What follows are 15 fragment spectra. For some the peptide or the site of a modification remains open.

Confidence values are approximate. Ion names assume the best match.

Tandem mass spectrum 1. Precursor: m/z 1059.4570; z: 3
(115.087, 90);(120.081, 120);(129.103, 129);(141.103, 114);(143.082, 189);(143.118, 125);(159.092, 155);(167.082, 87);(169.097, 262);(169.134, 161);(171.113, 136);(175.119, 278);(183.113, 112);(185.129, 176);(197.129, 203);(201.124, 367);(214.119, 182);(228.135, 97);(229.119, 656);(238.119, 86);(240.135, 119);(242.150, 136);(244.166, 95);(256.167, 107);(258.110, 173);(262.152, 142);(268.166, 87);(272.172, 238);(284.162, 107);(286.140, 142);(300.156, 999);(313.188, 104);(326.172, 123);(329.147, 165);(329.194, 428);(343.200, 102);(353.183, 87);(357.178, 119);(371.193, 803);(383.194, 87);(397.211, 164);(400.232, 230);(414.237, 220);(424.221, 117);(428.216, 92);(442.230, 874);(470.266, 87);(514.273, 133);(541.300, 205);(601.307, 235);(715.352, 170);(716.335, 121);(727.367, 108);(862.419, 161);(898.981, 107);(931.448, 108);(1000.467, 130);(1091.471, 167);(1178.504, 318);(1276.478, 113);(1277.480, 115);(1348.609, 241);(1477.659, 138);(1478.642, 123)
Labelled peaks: nothing assigned
Suggested sequence: none found
Measured neutral mass: 3175.349 Da

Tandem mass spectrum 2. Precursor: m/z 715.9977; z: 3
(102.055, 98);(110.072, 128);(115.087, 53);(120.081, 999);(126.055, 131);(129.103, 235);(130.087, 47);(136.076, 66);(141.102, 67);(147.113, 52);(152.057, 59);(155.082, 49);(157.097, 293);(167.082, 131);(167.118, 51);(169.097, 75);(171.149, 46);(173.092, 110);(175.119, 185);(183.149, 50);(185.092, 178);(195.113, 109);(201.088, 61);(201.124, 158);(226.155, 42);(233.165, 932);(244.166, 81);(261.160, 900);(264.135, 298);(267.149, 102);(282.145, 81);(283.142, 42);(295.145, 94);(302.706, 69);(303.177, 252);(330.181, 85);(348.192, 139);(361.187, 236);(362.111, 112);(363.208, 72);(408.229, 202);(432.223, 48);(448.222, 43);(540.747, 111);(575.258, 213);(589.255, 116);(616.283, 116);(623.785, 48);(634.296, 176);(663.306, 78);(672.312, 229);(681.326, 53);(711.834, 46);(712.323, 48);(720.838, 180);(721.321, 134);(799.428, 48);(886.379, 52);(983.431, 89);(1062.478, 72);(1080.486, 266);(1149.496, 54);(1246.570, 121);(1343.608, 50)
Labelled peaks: [(147.113, "y1"), (244.166, "y2"), (201.124, "b2"), (295.145, "b5++"), (1246.570, "b10"), (623.785, "b10++"), (1343.608, "b11"), (672.312, "b11++"), (720.838, "b12++"), (129.103, "y1-H2O"), (130.087, "y1-NH3"), (226.155, "y2-H2O"), (261.160, "y5-H3PO4++"), (663.306, "b11-H2O++"), (711.834, "b12-H2O++"), (712.323, "b12-NH3++"), (264.135, "internal PPS-H2O"), (282.145, "internal PPS"), (102.055, "imm. E"), (110.072, "imm. H"), (120.081, "imm. F")]
Suggested sequence: VTHNHHFLMEPPST[Phospho]PPPK, probability 0.20; or VTHNHHFLMEPPS[Phospho]TPPPK, probability 0.05; or other, probability 0.75
Positional isomers that this scan does not fully resolve.
Measured neutral mass: 2144.971 Da

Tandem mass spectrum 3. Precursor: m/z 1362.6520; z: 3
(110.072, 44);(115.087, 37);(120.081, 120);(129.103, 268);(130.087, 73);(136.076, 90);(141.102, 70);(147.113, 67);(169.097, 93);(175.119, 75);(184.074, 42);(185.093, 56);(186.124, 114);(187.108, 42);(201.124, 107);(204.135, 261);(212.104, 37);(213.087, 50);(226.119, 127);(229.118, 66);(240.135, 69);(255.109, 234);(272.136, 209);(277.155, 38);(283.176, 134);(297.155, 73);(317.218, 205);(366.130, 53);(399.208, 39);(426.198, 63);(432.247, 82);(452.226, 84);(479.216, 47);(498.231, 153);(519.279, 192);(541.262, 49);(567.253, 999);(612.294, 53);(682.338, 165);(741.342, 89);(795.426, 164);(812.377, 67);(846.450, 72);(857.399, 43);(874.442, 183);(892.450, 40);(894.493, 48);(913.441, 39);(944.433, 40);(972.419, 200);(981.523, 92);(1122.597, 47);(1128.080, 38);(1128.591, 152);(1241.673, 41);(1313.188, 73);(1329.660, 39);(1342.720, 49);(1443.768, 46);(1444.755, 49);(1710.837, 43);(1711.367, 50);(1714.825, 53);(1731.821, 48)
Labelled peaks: [(147.113, "y1"), (204.135, "y2"), (317.218, "y3"), (432.247, "y4"), (519.279, "y5"), (682.338, "y6"), (795.426, "y7"), (894.493, "y8"), (981.523, "y9"), (1128.591, "y10"), (1241.673, "y11"), (1342.720, "y12"), (1443.768, "y13"), (1128.080, "y21++"), (272.136, "b2"), (498.231, "b4"), (972.419, "b8"), (129.103, "y1-H2O"), (130.087, "y1-NH3"), (186.124, "y2-H2O"), (187.108, "y2-NH3"), (255.109, "b2-NH3"), (567.253, "b5-H3PO4"), (874.442, "b8-H3PO4"), (1731.821, "b16-H3PO4"), (201.124, "internal DI-CO"), (226.119, "internal PQ"), (229.118, "internal DI"), (277.155, "internal LY"), (283.176, "internal PGK"), (297.155, "internal PQA"), (366.130, "internal YSD"), (426.198, "internal PQAE"), (479.216, "internal LYSD"), (541.262, "internal PGKEE"), (120.081, "imm. F"), (136.076, "imm. Y")]
Suggested sequence: DRPES[Phospho]PPLPQAETETTPGKEEAEATTLFSVLYSDIGK as its M+2 isotope, probability 0.95
Theoretical neutral mass: 4082.9249 Da
Measured neutral mass: 4084.934 Da (M+2 peak)

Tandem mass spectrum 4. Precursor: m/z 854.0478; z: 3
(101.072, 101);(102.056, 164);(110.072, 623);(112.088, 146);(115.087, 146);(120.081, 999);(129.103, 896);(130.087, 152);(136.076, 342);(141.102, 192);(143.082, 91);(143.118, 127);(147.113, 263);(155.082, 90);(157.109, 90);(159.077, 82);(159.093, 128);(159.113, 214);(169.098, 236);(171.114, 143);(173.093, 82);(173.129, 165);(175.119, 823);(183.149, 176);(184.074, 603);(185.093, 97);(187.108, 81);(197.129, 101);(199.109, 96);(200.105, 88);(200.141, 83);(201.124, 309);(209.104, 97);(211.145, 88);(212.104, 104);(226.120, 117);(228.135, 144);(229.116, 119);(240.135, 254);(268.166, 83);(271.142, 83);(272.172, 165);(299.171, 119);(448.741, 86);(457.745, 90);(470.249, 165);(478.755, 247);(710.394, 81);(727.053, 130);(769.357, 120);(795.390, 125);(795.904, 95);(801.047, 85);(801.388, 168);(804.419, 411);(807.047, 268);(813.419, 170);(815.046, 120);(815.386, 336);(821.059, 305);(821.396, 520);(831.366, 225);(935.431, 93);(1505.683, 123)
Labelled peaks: [(175.119, "y1"), (831.366, "b7"), (1505.683, "b13"), (157.109, "y1-H2O"), (478.755, "y8-H3PO4++"), (935.431, "b16-H2O++"), (821.059, "precursor-H3PO4+++"), (102.056, "imm. E"), (112.088, "imm. R-NH3"), (136.076, "imm. Y"), (821.396, "precursor-H3PO4+++ isotope")]
Suggested sequence: VMDRDVDELPYGDERPSS[Phospho]SRR as its M+1 isotope, probability 0.20; or VMDRDVDELPYGDERPSSS[Phospho]RR as its M+1 isotope, probability 0.20; or VMDRDVDELPYGDERPS[Phospho]SSRR as its M+1 isotope, probability 0.15; or other, probability 0.45
Positional isomers that this scan does not fully resolve.
Measured neutral mass: 2559.122 Da (M+1 peak)

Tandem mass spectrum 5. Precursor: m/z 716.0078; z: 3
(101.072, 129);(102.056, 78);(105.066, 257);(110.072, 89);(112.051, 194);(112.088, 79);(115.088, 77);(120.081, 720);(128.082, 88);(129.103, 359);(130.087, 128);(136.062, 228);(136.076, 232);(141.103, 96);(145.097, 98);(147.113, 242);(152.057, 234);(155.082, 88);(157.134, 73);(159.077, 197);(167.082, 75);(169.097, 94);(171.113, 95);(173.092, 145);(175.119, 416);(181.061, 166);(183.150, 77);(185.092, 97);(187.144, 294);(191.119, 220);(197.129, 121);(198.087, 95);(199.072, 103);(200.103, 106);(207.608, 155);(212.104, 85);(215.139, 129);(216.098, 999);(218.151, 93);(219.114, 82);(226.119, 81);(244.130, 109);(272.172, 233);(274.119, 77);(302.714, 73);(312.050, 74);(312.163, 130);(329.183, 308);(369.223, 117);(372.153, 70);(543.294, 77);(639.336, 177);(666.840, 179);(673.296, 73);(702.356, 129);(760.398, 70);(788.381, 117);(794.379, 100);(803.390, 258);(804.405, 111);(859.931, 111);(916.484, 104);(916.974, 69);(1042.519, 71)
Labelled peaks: [(175.119, "y1"), (639.336, "y12++"), (216.098, "b2"), (329.183, "b3"), (312.163, "y3-NH3"), (200.103, "y4-NH3++"), (803.390, "y16-H3PO4++"), (916.484, "y18-H3PO4++"), (198.087, "b2-H2O"), (199.072, "b2-NH3"), (859.931, "b17-H3PO4++"), (101.072, "imm. Q"), (112.088, "imm. R-NH3"), (136.076, "imm. Y")]
Suggested sequence: SQLIGDSS[Phospho]PIRYASSSSPGR as its M+1 isotope, probability 0.50; or SQLIGDS[Phospho]SPIRYASSSSPGR as its M+1 isotope, probability 0.15; or SQLIGDSSPIRYAS[Phospho]SSSPGR as its M+1 isotope, probability 0.05; or other, probability 0.30
Positional isomers that this scan does not fully resolve.
Measured neutral mass: 2145.002 Da (M+1 peak)

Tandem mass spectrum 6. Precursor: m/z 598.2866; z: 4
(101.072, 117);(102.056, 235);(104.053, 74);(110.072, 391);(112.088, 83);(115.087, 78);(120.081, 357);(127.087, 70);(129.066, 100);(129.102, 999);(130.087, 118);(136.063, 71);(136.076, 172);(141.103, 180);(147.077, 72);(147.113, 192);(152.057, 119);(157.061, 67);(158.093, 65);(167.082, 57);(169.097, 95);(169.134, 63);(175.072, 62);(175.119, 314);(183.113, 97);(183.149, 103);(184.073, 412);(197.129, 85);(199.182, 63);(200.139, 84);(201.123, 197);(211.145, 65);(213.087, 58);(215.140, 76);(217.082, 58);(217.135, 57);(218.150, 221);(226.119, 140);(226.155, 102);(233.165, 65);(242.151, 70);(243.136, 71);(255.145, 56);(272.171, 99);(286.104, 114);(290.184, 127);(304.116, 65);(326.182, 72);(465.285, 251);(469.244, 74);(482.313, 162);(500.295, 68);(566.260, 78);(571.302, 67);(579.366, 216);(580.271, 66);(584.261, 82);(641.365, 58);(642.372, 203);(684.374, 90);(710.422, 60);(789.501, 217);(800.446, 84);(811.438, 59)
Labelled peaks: [(175.119, "y1"), (272.171, "y2"), (482.313, "y4"), (579.366, "y5"), (290.184, "y5++"), (789.501, "y7"), (129.066, "b2"), (158.093, "y1-NH3"), (255.145, "y2-NH3"), (465.285, "y4-NH3"), (584.261, "b7-H3PO4"), (101.072, "a2"), (102.056, "imm. E"), (104.053, "imm. M"), (112.088, "imm. R-NH3")]
Suggested sequence: AGSGDT[Phospho]LLEDAMDDKPLPPIPR as its M+2 isotope, probability 0.50; or AGS[Phospho]GDTLLEDAMDDKPLPPIPR as its M+2 isotope, probability 0.40
Positional isomers that this scan does not fully resolve.
Measured neutral mass: 2389.117 Da (M+2 peak)

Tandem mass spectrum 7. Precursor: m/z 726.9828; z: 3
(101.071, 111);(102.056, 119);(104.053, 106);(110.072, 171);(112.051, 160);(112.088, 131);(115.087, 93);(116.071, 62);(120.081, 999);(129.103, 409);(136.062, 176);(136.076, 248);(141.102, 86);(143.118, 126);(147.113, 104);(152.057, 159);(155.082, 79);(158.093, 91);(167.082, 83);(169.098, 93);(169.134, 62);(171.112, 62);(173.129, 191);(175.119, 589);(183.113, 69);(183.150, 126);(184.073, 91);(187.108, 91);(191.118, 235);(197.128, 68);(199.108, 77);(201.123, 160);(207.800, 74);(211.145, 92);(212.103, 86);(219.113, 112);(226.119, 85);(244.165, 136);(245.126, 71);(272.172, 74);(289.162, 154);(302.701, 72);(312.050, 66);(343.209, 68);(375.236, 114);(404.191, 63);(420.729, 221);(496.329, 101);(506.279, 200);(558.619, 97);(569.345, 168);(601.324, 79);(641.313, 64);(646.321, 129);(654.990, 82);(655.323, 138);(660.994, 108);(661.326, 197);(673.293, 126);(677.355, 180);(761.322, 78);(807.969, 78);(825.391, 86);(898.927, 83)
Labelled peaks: [(175.119, "y1"), (289.162, "y3"), (404.191, "y4"), (761.322, "y9"), (219.113, "b2"), (158.093, "y1-NH3"), (191.118, "a2"), (102.056, "imm. E"), (104.053, "imm. M"), (112.088, "imm. R-NH3"), (120.081, "imm. F")]
Suggested sequence: AFFGAVRPGT[Phospho]AGGM[Oxidation]GGGGEDGGR as its M+2 isotope, probability 0.55; or other, probability 0.45
Measured neutral mass: 2177.927 Da (M+2 peak)

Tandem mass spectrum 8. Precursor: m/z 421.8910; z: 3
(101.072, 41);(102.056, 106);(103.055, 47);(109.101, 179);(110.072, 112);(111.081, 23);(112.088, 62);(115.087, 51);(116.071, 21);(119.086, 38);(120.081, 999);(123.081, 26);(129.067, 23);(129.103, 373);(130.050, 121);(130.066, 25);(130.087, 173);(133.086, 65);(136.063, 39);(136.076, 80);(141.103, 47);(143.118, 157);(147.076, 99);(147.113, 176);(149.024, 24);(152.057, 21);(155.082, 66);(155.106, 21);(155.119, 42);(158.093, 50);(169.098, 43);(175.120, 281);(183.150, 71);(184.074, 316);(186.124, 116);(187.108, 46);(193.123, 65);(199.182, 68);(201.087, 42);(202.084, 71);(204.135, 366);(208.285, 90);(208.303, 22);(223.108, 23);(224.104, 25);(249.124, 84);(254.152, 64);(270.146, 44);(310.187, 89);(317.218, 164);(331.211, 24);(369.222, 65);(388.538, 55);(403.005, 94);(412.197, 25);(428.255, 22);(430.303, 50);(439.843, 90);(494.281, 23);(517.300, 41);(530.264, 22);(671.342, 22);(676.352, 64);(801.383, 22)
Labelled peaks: nothing assigned
Suggested sequence: unassigned
Measured neutral mass: 1262.651 Da

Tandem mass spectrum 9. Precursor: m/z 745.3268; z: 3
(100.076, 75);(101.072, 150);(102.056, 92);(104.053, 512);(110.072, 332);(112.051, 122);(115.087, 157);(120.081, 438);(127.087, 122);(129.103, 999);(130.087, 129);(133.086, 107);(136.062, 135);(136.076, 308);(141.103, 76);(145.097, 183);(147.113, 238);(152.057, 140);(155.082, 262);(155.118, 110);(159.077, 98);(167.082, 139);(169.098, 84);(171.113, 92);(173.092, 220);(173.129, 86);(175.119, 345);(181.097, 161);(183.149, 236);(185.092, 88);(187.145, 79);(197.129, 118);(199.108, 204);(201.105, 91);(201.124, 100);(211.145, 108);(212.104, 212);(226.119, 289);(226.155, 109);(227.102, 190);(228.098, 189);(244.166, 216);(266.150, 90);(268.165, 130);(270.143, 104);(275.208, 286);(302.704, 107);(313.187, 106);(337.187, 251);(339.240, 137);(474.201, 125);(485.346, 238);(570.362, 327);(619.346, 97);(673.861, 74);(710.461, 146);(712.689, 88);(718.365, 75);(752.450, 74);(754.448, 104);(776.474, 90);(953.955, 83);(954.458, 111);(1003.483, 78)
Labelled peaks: [(147.113, "y1"), (275.208, "y2"), (485.346, "y4"), (710.461, "y6"), (673.861, "y12++"), (129.103, "y1-H2O"), (130.087, "y1-NH3"), (953.955, "y18-H3PO4++"), (201.105, "a2"), (212.104, "internal PGG"), (270.143, "internal TAP"), (339.240, "internal PIK"), (474.201, "internal PGGFD"), (101.072, "imm. Q"), (104.053, "imm. M"), (110.072, "imm. H"), (120.081, "imm. F"), (954.458, "y18-H3PO4++ isotope")]
Suggested sequence: MPGGFDDS[Phospho]PDHDTAPQPIKK as its M+1 isotope, probability 0.85; or other, probability 0.15
Theoretical neutral mass: 2231.9558 Da
Measured neutral mass: 2232.959 Da (M+1 peak)

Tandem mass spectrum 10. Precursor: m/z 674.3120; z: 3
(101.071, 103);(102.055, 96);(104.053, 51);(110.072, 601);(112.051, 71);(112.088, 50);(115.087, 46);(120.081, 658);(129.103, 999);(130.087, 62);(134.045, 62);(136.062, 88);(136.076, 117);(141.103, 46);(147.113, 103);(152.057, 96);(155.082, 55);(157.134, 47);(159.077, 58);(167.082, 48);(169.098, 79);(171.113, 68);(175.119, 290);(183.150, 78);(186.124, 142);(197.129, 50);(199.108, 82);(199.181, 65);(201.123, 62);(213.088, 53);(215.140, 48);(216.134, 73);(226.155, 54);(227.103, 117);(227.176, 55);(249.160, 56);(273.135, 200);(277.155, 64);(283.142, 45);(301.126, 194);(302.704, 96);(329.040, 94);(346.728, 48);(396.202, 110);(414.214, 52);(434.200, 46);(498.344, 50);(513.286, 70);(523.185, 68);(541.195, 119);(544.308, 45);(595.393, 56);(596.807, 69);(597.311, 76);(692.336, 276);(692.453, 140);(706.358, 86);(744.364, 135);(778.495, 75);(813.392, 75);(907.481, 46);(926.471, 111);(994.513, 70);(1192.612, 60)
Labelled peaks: [(175.119, "y1"), (907.481, "y7"), (994.513, "y8"), (1192.612, "y10"), (596.807, "y10++"), (186.124, "b2"), (169.098, "b2-NH3"), (283.142, "b3-H2O"), (112.088, "imm. R-NH3"), (120.081, "imm. F"), (597.311, "y10++ isotope")]
Suggested sequence: GKDSATST[Phospho]PTSSKPSWFR as its M+1 isotope, probability 0.40; or GKDS[Phospho]ATSTPTSSKPSWFR as its M+1 isotope, probability 0.15; or GKDSATS[Phospho]TPTSSKPSWFR as its M+1 isotope, probability 0.10; or GKDSAT[Phospho]STPTSSKPSWFR as its M+1 isotope, probability 0.05; or other, probability 0.30
Positional isomers that this scan does not fully resolve.
Measured neutral mass: 2019.914 Da (M+1 peak)

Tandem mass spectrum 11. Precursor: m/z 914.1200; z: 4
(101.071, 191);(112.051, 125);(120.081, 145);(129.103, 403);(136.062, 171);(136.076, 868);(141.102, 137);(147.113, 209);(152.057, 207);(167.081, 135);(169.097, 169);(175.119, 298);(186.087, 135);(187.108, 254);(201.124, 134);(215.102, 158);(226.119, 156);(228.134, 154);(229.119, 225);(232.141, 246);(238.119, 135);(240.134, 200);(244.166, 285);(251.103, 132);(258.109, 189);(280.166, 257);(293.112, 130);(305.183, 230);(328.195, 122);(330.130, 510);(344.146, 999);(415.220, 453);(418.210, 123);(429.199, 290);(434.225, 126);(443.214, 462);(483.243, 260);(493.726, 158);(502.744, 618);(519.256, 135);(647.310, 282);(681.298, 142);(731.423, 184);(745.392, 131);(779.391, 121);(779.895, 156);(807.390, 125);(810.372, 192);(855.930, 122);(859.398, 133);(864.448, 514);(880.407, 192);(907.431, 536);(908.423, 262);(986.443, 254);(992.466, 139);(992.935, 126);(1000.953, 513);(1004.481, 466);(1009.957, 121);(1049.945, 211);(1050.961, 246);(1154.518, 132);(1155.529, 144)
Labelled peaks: [(175.119, "y1"), (232.141, "y2"), (418.210, "y4"), (519.256, "y5"), (647.310, "y7"), (810.372, "y8"), (907.431, "y9"), (1004.481, "y10"), (502.744, "y10++"), (101.071, "imm. Q"), (136.076, "imm. Y")]
Suggested sequence: T[Phospho]GEHDTNSTVQELDYENADYGDNPPYGATGEGR as its M+1 isotope, probability 0.35; or TGEHDTNS[Phospho]TVQELDYENADYGDNPPYGATGEGR as its M+1 isotope, probability 0.15; or TGEHDT[Phospho]NSTVQELDYENADYGDNPPYGATGEGR as its M+1 isotope, probability 0.15; or TGEHDTNST[Phospho]VQELDYENADYGDNPPYGATGEGR as its M+1 isotope, probability 0.10; or other, probability 0.25
Positional isomers that this scan does not fully resolve.
Measured neutral mass: 3652.451 Da (M+1 peak)

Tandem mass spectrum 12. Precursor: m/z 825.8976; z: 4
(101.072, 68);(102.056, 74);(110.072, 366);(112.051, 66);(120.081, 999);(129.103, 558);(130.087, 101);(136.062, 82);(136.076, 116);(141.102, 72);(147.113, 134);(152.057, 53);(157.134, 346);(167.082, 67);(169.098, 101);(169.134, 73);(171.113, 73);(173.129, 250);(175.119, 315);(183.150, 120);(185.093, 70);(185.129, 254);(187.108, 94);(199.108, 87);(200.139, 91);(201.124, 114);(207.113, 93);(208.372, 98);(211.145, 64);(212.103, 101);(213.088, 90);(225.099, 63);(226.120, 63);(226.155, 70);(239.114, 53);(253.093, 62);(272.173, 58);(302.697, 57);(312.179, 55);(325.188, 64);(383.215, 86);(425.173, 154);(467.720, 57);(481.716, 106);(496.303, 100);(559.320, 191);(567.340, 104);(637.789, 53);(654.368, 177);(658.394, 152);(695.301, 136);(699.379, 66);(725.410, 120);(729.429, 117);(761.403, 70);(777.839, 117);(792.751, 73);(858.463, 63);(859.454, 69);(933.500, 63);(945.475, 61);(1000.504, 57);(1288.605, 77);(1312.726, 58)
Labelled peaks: [(175.119, "y1"), (559.320, "y5"), (658.394, "y6"), (729.429, "y7"), (1312.726, "y13"), (859.454, "y16++"), (185.129, "b2"), (325.188, "b4-H3PO4"), (157.134, "a2"), (110.072, "imm. H"), (120.081, "imm. F")]
Suggested sequence: ALAS[Phospho]PTSSRPSPSDFMHHTASPNLAVSSPLR as its M+2 isotope, probability 0.50; or ALASPTSSRPS[Phospho]PSDFMHHTASPNLAVSSPLR as its M+2 isotope, probability 0.20; or other, probability 0.30
Positional isomers that this scan does not fully resolve.
Measured neutral mass: 3299.561 Da (M+2 peak)

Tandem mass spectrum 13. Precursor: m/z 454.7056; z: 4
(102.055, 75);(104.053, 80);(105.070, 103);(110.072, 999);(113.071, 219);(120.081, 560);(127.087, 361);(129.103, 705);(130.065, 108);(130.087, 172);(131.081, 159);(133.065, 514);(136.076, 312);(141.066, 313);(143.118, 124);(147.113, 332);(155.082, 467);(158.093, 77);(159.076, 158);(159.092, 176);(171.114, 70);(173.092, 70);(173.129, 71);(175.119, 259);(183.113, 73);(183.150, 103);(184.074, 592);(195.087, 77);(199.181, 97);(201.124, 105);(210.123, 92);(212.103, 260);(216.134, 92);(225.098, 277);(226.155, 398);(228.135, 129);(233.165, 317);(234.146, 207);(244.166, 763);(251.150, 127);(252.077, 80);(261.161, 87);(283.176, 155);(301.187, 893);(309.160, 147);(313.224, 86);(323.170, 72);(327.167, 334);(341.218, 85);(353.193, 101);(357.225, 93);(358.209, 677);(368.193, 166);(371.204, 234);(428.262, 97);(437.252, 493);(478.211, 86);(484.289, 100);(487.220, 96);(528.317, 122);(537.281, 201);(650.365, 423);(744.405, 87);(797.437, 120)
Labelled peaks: [(147.113, "y1"), (234.146, "y2"), (371.204, "y3"), (484.289, "y4"), (744.405, "y6"), (159.076, "b2"), (129.103, "y1-H2O"), (130.087, "y1-NH3"), (216.134, "y2-H2O"), (353.193, "y3-H2O"), (141.066, "b2-H2O"), (487.220, "b11-H3PO4++"), (131.081, "a2"), (228.135, "a3"), (110.072, "imm. H"), (136.076, "imm. Y"), (159.092, "imm. W")]
Suggested sequence: GTPGPWGGHGS[Phospho]PYLHSK as its M+1 isotope, probability 0.80; or GT[Phospho]PGPWGGHGSPYLHSK as its M+1 isotope, probability 0.10
Positional isomers that this scan does not fully resolve.
Measured neutral mass: 1814.793 Da (M+1 peak)

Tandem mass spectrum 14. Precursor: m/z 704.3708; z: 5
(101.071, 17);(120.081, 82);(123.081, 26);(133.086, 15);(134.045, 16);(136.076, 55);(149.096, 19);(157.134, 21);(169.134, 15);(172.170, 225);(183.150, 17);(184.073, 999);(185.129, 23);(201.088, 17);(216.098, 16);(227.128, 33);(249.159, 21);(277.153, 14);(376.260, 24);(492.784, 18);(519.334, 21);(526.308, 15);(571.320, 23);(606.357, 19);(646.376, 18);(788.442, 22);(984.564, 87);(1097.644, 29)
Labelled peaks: [(526.308, "y4"), (788.442, "y6"), (984.564, "y8"), (492.784, "y8++"), (1097.644, "y9"), (185.129, "b2"), (157.134, "a2"), (101.071, "imm. Q"), (136.076, "imm. Y")]
Suggested sequence: IAPGSQVGLDAAELIY[Phospho]LAGDASQVLPVYVTIHR as its M+1 isotope, probability 0.20; or IAPGSQVGLDAAELIYLAGDAS[Phospho]QVLPVYVTIHR as its M+1 isotope, probability 0.20; or IAPGS[Phospho]QVGLDAAELIYLAGDASQVLPVYVTIHR as its M+1 isotope, probability 0.20; or other, probability 0.40
Positional isomers that this scan does not fully resolve.
Measured neutral mass: 3516.818 Da (M+1 peak)

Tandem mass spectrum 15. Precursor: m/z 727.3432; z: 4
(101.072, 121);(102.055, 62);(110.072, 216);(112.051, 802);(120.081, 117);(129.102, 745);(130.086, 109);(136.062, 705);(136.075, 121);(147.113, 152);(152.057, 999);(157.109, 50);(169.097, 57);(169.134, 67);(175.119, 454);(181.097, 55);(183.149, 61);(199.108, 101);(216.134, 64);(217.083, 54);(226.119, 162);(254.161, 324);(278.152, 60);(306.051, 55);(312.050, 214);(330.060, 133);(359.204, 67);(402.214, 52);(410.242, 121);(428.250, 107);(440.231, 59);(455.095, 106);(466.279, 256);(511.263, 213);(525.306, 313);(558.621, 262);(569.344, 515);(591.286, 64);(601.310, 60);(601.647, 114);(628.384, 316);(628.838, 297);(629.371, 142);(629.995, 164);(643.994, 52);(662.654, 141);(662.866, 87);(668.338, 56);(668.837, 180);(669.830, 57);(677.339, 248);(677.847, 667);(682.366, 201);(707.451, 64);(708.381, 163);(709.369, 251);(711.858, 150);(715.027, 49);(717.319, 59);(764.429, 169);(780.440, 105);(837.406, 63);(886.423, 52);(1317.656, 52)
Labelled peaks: [(175.119, "y1"), (569.344, "y5"), (254.161, "b2"), (440.231, "b4"), (886.423, "b16++"), (591.286, "b16+++"), (157.109, "y1-H2O"), (780.440, "y8-H3PO4"), (1317.656, "b13-H3PO4"), (101.072, "imm. Q")]
Suggested sequence: RPADRGPPSRS[Phospho]GTQIDQQGAT[Phospho]PPLSR as its M+1 isotope, probability 0.30; or RPADRGPPS[Phospho]RSGTQIDQQGAT[Phospho]PPLSR as its M+1 isotope, probability 0.30; or RPADRGPPSRSGT[Phospho]QIDQQGAT[Phospho]PPLSR as its M+1 isotope, probability 0.25; or other, probability 0.15
Positional isomers that this scan does not fully resolve.
Measured neutral mass: 2905.344 Da (M+1 peak)

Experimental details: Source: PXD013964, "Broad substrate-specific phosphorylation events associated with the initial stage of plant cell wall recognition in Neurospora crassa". Species sampled: Neurospora crassa. Enzyme: trypsin. Instrument | Q Exactive.